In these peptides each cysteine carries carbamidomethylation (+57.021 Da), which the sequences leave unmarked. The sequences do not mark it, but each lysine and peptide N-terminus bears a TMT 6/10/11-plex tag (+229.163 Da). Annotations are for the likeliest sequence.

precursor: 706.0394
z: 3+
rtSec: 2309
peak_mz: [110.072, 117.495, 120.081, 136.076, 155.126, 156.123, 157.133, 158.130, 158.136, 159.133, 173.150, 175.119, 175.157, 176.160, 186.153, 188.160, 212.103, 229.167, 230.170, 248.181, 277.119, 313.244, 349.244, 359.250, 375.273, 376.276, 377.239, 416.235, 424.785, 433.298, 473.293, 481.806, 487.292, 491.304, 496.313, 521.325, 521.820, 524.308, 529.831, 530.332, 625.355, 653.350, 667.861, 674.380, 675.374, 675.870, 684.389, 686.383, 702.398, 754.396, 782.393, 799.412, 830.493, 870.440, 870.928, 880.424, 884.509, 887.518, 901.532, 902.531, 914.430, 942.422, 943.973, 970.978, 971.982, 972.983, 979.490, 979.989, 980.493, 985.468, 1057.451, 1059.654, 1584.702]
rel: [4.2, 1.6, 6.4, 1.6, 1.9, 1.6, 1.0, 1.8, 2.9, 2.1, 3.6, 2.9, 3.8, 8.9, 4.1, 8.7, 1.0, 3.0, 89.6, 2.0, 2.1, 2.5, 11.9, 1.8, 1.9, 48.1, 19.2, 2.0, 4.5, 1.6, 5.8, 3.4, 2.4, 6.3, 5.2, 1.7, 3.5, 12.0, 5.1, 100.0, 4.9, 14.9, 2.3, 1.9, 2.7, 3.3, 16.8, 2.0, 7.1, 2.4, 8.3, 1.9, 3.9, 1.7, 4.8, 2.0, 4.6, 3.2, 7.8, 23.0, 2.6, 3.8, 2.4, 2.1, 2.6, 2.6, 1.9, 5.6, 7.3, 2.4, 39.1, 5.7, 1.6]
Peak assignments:
376.276  y1
491.304  y2
424.785  y3++
481.806  y4++
1059.654  y5
530.332  y5++
667.861  y7++
870.440  y10++
377.239  b1
524.308  b2
653.350  b3
782.393  b4
942.422  b5
1057.451  b6
870.928  b10++
359.250  y1-NH3
473.293  y2-H2O
521.325  y5-H2O++
521.820  y5-NH3++
349.244  a1
496.313  a2
625.355  a3
754.396  a4
914.430  a5
212.103  internal PN
277.119  internal FE
684.389  internal DPNK
120.081  Imm-F
230.170  intact tag
Best match: FFEECDPNKDK
Certainty: very strong
Error: +2.3 ppm | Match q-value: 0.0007 | Neutral mass: 2115.096 Da | Residues the ladder does not order: none

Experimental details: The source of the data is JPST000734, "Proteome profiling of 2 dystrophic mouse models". Material from Mus musculus was analysed. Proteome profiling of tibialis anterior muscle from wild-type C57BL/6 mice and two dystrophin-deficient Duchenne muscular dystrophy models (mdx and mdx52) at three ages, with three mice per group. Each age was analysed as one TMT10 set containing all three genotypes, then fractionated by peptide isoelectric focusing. Sample details: strain: C57BL/6 background; material: tibialis anterior muscle; health: mixed: healthy and Duchenne muscular dystrophy models; multiplexed genotypes: wild type, mdx, mdx52 (3 mice each); fraction: IEF fraction 39. Proteins were digested with trypsin. Instrument = Q Exactive; fragmentation = HCD.